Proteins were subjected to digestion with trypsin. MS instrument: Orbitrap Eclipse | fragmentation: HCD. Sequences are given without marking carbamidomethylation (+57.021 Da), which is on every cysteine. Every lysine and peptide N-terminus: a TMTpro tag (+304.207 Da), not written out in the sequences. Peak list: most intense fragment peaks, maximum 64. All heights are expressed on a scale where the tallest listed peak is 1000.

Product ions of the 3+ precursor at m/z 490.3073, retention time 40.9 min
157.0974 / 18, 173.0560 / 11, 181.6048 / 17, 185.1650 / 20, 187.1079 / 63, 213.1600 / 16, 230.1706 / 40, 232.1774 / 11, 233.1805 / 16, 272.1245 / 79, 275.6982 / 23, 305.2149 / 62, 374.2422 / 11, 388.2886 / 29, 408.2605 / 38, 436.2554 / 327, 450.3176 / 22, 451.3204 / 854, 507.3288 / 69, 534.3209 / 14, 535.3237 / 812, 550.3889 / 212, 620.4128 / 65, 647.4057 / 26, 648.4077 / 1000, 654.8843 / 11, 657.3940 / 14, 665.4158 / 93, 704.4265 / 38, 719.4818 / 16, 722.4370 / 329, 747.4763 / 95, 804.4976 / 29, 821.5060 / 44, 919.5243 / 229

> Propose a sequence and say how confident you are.
MVLVGDVK - 99%

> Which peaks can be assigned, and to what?
157.10 internal-VG
173.06 internal-GD
185.17 internal-VL-CO
213.16 internal-VL
272.12 internal-VGD
275.70 y2 2+
305.21 tag ion
408.26 a1
436.26 b1
451.32 y1
507.33 a2
535.32 b2
550.39 y2
620.41 a3
647.41 y3-H2O
648.41 b3
665.42 y3
704.43 y4-H2O
719.48 a4
722.44 y4
747.48 b4
804.50 b5
821.51 y5
919.52 b6

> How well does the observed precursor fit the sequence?
Calculated m/z 490.3066 implies an error of +1.4 ppm.

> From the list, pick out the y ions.
y1, y2, y3, y4 and y5.

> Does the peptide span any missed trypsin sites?
No missed cleavages.